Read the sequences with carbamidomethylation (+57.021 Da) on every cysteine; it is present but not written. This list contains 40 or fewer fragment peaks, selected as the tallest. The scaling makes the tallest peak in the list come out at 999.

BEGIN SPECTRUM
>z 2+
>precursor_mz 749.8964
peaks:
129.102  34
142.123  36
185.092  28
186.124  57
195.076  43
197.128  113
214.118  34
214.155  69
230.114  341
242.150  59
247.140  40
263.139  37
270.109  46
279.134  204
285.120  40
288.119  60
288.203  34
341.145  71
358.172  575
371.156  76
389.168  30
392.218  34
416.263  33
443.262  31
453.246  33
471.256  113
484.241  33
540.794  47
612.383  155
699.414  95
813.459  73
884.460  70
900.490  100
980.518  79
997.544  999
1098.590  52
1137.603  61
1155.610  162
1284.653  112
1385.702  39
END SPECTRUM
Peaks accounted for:
m/z 185.092: int(PS)
m/z 197.128: b2-H2O
m/z 270.109: int(TEG-H2O)
m/z 288.119: int(TEG)
m/z 288.203: y2
m/z 389.168: int(TEGT)
m/z 416.263: y3
m/z 484.241: b5-H2O
m/z 540.794: y10-H2O++
m/z 612.383: y5
m/z 699.414: y6
m/z 813.459: y7
m/z 900.490: y8
m/z 980.518: y9-NH3
m/z 997.544: y9
m/z 1098.590: y10
m/z 1137.603: y11-H2O
m/z 1155.610: y11
m/z 1284.653: y12
m/z 1385.702: y13
Peptide call: ITEGTPSNSPVQRL [99%]
Calculated mass: 1497.7787 Da
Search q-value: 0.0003
Protein match: Choline/carnitine acyltransferase domain-containing protein (B0395.3, Q17499)
Organism: Caenorhabditis elegans
Measured neutral mass: 1497.778 Da
Order taken from the database: P10-V11, R13-L14

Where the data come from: The specimen is from Caenorhabditis elegans. Sample conditions: strain: syp-4::ha(ie29); gfp::cosa-1(meIs8); genotype: HA-tagged SYP-4, GFP-tagged COSA-1; material: meiotic nuclei from germline; time: young adult (48 hours after L1); medium: peptone-enriched nematode growth medium with E. coli OP50; treatment: bait: anti-HA antibody (SYP-4::HA); extract: anti-HA immunoprecipitation, in-gel digestion. Cleavage enzyme: chymotrypsin.